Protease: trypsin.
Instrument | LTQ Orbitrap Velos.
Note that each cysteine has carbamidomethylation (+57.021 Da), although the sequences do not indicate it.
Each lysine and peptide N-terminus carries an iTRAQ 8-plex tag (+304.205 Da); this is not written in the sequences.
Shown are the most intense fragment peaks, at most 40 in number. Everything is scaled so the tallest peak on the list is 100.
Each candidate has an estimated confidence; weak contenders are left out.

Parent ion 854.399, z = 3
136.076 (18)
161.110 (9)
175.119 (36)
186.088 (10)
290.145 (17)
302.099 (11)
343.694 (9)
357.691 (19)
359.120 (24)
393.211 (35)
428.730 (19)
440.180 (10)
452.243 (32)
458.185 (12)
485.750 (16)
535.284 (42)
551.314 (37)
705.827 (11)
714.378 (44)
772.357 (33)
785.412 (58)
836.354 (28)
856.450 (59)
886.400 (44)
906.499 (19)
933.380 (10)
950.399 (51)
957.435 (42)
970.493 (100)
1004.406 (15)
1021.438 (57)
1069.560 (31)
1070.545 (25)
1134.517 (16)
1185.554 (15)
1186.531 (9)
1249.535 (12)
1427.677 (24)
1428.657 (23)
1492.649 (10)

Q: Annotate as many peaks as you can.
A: y1 175.119, y2 290.145, y7 836.354, y8 950.399, y9 1021.438, y10 1134.517, y11 1249.535, b1 452.243, b2 551.314, b3 714.378, b4 785.412, b5 856.450, b6 970.493, b7 1069.560, b11 1427.677, y7-CH4SO 772.357, y8-CH4SO 886.400, y8-NH3 933.380, y9-CH4SO 957.435, y9-NH3 1004.406, b6-CH4SO 906.499, internal-AN 186.088, internal-DAD 302.099, internal-GDAD 359.120, imm. Y 136.076

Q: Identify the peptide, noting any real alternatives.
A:
#1 M(ox)VYAANVGDADLANGNEM(ox)VDR: 0.99

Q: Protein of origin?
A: Obg-like ATPase homolog (PTTT1_LOCUS25621, A0A8J9T6V9), residues 158 to 178.

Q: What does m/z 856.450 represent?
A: Assignment for m/z 856.450: b5, i.e. the first 5 residues (MVYAA), charge 1+.

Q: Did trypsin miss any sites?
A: Zero.